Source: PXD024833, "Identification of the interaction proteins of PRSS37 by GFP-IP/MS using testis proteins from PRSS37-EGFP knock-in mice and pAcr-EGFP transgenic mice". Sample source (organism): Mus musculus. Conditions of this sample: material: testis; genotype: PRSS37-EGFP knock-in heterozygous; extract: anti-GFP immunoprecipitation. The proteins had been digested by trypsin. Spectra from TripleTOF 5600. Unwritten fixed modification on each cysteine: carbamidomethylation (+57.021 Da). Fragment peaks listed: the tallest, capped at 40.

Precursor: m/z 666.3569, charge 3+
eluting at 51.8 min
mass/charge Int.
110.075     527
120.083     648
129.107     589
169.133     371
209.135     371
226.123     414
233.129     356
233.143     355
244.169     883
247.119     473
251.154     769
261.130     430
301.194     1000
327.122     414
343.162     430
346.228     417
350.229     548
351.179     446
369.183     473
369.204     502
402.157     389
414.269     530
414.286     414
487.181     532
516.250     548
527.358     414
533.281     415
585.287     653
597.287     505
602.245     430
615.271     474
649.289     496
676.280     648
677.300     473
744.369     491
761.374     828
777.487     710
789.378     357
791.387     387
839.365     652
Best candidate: M[Oxidation]IKNEVDM[Oxidation]QVLHLLGPK
Chance of being right: 0.90
Modified residues: oxidation on M1 and oxidation on M8
Chemical formula: C87H149N23O26S2
Calculated monoisotopic mass: 1996.0486 Da
Cleavages seen: 5 of 16
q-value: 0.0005
From protein: Glutamine--tRNA ligase (Qars1, Q8BML9)
Residues: 164-180
Organism: Mus musculus
Neutral mass: 1996.049 Da
Annotation:
- 244.169: y2
- 777.487: y7
- 414.269: y4
- 615.271: b5-NH3
- 261.130: b2
- 527.358: y5
- 233.129: a2